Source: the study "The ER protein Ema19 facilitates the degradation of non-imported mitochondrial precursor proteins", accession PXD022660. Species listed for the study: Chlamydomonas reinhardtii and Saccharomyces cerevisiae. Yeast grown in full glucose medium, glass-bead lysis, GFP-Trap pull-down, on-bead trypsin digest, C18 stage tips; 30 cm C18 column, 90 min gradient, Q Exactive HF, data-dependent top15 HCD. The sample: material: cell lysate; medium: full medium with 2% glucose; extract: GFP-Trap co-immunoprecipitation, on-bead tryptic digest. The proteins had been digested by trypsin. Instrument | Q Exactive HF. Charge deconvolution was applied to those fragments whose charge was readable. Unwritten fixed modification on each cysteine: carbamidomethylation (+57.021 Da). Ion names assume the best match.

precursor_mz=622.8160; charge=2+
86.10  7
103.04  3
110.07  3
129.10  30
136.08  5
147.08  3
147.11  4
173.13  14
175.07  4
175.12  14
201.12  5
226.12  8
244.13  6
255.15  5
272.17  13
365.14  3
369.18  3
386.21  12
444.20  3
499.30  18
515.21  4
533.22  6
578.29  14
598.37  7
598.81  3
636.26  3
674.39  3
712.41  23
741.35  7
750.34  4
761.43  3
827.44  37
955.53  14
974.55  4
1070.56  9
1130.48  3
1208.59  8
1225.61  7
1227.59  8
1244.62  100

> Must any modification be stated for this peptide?
Negative.

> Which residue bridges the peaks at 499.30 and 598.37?
Subtraction gives 99.07, which matches the residue mass of valine (V) (99.07).

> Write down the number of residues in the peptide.
Its length is 11 residues.

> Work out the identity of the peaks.
y1 +R (175.12), y2 +P (272.17), y3 +N (386.21), y4 +I (499.30), y5 +V (598.37), y6 +N (712.41), y7 +D (827.44), y8 +K (955.53), y9 +D (1070.56), b2 +SS (175.07), b5 +DKD (533.22), y2-NH3 (255.15), y3-NH3 (369.18), b5-H2O (515.21), a2 (147.08), precursor (1244.62), internal DK (244.13), Imm-L/I (86.10)

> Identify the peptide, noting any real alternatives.
SSDKDNVINPR (prob. 99%)